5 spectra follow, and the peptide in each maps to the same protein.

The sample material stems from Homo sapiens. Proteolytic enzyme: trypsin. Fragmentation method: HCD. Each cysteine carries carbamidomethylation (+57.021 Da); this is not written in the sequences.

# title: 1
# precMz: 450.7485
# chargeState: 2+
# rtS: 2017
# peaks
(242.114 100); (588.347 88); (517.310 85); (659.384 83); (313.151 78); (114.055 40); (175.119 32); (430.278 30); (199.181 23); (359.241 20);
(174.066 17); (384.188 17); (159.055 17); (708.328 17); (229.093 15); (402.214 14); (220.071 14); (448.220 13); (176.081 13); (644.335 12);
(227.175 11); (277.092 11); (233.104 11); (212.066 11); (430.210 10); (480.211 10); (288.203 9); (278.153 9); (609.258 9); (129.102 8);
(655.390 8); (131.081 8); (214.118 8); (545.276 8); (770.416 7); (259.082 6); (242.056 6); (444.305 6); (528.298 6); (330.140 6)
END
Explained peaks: 175.119 y1, 288.203 y2, 359.241 y3, 430.278 y4, 517.310 y5, 588.347 y6, 659.384 y7, 114.055 b1, 242.114 b2, 313.151 b3, 384.188 b4, 770.416 y8-NH3, 214.118 a2
Rank 1: [Acetyl]-AQAASAALR (very high, 99%)

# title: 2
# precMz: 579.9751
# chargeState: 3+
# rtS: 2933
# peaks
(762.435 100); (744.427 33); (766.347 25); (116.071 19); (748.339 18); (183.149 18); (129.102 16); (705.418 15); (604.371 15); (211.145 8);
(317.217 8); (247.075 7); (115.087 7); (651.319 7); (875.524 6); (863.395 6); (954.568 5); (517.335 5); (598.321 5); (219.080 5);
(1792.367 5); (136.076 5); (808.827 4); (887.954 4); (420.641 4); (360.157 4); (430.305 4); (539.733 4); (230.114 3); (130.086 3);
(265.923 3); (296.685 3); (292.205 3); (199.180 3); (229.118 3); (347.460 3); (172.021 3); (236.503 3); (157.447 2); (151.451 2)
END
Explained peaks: 317.217 y3, 430.305 y4, 517.335 y5, 604.371 y6, 705.418 y7, 762.435 y8, 875.524 y9, 651.319 b5, 766.347 b6, 863.395 b7, 129.102 y1-H2O, 130.086 y1-NH3, 744.427 y8-H2O, 954.568 y10-H2O, 748.339 b6-H2O, 183.149 int(PL-CO), 211.145 int(PL), 219.080 int(N[Deamidated]M-CO), 229.118 int(ID), 247.075 int(N[Deamidated]M), 136.076 imm(Y)
Rank 1: YKN[Deamidated]MIDPLGTSSLGLK (very high, 99%)

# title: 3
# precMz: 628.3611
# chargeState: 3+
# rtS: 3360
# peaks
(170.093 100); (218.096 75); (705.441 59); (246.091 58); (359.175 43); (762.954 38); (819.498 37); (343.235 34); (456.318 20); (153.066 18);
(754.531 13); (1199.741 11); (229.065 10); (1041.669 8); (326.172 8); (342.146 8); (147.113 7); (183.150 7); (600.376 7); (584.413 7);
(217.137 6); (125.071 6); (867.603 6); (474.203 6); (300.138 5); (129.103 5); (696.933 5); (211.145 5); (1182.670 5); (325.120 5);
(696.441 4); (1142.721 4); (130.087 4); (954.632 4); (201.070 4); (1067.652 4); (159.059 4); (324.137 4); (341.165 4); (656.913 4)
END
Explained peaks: 147.113 y1, 343.235 y3, 456.318 y4, 584.413 y5, 867.603 y8, 954.632 y9, 1041.669 y10, 1142.721 y11, 1199.741 y12, 600.376 y12^2, 656.913 y13^2, 705.441 y14^2, 762.954 y15^2, 819.498 y16^2, 246.091 b2, 359.175 b3, 474.203 b4, 129.103 y1-H2O, 130.087 y1-NH3, 696.441 y14-H2O^2, 696.933 y14-NH3^2, 229.065 b2-NH3, 341.165 b3-H2O, 342.146 b3-NH3, 218.096 a2, 183.150 int(PL-CO), 211.145 int(PL), 326.172 int(IDP)
Rank 1: NMIDPLGTSSLGLKLPVK (very high, 99%)

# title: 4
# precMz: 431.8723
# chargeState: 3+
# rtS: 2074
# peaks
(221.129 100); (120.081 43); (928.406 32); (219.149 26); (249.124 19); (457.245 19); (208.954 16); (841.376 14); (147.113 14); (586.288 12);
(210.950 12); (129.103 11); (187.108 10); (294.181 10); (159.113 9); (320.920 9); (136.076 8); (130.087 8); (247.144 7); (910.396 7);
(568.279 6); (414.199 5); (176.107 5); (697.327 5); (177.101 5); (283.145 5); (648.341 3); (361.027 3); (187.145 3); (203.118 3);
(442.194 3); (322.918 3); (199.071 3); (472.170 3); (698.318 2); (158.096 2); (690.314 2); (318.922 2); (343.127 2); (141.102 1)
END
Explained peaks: 147.113 y1, 294.181 y2, 457.245 y3, 586.288 y4, 249.124 b2, 129.103 y1-H2O, 130.087 y1-NH3, 568.279 y4-H2O, 697.327 y5-H2O, 841.376 y7-H2O, 928.406 y8-H2O, 690.314 b7-H2O, 221.129 a2, 159.113 int(VS-CO), 187.108 int(VS), 219.149 int(FV-CO), 247.144 int(FV), 120.081 imm(F), 136.076 imm(Y)
Rank 1: TFVSGSEEYFK (very high, 99%)

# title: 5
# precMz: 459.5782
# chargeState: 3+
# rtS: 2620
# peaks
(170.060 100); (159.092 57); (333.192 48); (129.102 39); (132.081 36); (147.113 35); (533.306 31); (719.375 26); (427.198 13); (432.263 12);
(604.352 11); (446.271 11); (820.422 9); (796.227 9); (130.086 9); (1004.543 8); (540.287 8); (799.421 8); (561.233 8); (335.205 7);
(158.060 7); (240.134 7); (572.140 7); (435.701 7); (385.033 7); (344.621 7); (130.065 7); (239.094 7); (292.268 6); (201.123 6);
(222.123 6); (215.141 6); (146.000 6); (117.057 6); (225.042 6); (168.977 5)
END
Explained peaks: 147.113 y1, 333.192 y2, 432.263 y3, 533.306 y4, 604.352 y5, 719.375 y6, 820.422 y7, 129.102 y1-H2O, 130.086 y1-NH3, 427.198 b3-NH3, 540.287 b4-NH3, 201.123 int(TV), 215.141 int(LT), 159.092 imm(W)
Rank 1: WEKLTDATVWK (very high, 99%)

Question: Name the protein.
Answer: Sodium- and chloride-dependent glycine transporter 2 (SLC6A5, Q9Y345).

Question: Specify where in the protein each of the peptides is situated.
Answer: AQAASAALR (87-95), TFVSGSEEYFK (366-376), WEKLTDATVWK (458-468), YKNMIDPLGTSSLGLK (770-785), NMIDPLGTSSLGLKLPVK (772-789).

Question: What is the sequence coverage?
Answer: Of 797 residues, they cover 51 (6%).